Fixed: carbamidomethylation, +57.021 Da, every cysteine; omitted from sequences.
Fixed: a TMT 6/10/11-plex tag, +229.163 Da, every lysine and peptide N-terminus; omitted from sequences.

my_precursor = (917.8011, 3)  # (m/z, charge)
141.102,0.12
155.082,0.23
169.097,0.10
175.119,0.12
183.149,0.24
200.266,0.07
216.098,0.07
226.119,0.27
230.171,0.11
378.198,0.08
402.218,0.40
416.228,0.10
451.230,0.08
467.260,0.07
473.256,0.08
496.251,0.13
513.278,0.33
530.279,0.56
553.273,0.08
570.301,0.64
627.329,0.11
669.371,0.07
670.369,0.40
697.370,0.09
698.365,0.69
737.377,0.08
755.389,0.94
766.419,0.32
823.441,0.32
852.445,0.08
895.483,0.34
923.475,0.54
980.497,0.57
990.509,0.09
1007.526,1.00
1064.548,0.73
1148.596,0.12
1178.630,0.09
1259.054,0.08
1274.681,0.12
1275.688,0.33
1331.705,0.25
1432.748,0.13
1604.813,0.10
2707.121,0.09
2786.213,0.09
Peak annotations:
mz,ion
1007.53,y11
755.39,b7
1064.55,y12
698.37,b6
570.30,y6
980.50,b10
530.28,b4
923.48,b9
402.22,b2
670.37,a6
895.48,a9
513.28,y5
823.44,y9
766.42,y8
226.12,int(AGP)
1331.71,y15
155.08,int(GP)
1432.75,y16
496.25,y5-NH3
175.12,y1
1148.60,b12
141.10,int(PA-CO)
1274.68,y14
627.33,b5
230.17,cleaved tag
416.23,y4
169.10,int(PA)
990.51,y11-NH3
553.27,y6-NH3
737.38,b7-H2O
451.23,int(PAGPAG)
852.45,b8
473.26,b3
669.37,y7
216.10,int(NT)
Likeliest peptide: GDAGPAGPAGPAGNTGPLGPSGPVGPP(+15.99)GAR, probability 0.70
Measured neutral mass: 2750.381 Da

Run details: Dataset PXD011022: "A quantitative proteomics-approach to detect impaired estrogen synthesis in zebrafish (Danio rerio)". The sample analysed here came from Danio rerio. Recorded for this sample: material: testis; time: 21 days exposure. Digest: trypsin. Data acquired on Q Exactive.